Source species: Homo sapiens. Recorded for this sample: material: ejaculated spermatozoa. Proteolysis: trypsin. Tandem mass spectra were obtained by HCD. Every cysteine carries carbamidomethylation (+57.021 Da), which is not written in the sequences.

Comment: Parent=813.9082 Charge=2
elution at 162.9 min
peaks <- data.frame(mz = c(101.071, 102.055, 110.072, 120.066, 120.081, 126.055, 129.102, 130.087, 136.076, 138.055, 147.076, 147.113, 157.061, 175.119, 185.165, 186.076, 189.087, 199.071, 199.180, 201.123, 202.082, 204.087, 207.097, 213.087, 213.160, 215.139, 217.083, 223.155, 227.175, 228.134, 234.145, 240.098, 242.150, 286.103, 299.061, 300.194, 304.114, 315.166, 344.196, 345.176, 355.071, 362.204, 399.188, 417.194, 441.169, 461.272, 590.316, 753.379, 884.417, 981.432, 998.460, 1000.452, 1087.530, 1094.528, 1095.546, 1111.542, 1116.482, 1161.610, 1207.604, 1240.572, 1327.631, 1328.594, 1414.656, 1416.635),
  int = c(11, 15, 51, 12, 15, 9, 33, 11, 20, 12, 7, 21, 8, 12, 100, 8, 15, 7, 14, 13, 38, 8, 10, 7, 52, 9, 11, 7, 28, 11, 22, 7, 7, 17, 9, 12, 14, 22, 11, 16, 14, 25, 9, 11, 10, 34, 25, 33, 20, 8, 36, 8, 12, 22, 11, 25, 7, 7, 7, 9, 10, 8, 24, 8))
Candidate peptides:
1. VLSSELNMYEVQSK (prob. 0.99)
Theoretical neutral mass: 1625.7971 Da
Protein: Cilia- and flagella-associated protein 58 (CFAP58, Q5T655)
Position in protein: 793-806
Protein's organism: Homo sapiens
Precursor neutral mass: 1625.802 Da
Ions assigned: 185.165 a2; 213.160 b2; 998.460 y8; 461.272 y4; 129.102 y1-18; 753.379 y6; 1111.542 y9; 590.316 y5; 362.204 y3; 1414.656 y12; 1094.528 y9-17; 315.166 internal VQS; 234.145 y2; 147.113 y1; 884.417 y7; 136.076 imm. Y; 286.103 internal SSE-18; 345.176 y3-17; 102.055 imm. E; 189.087 internal SE-28; 304.114 internal SSE; 201.123 internal LS; 300.194 b3; 101.071 imm. Q; 228.134 internal LN; 344.196 y3-18; 130.087 y1-17; 217.083 internal SE; 1327.631 y11; 981.432 y8-17; 199.071 internal SE-18